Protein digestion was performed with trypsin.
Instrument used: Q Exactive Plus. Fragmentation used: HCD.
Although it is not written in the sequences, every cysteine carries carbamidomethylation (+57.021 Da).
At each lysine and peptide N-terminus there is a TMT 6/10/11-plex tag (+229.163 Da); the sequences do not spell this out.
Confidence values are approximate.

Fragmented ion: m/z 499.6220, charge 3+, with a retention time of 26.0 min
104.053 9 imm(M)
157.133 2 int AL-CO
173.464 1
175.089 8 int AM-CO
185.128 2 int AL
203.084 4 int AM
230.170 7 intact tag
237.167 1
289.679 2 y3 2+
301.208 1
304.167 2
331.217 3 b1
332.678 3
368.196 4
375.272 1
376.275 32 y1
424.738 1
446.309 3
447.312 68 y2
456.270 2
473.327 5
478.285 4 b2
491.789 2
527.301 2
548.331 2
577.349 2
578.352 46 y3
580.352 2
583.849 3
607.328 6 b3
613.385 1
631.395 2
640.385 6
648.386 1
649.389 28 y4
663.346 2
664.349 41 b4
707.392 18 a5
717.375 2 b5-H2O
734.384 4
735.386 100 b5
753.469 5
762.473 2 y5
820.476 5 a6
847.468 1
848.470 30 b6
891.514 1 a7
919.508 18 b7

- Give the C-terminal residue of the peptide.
  K, lysine.

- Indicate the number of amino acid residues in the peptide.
  The peptide has 10 residues.

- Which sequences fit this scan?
  TFEGALAMAK (confidence 99%)

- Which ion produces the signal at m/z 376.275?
  What appears at m/z 376.275 is y1, namely the last residue (K), charge 1+.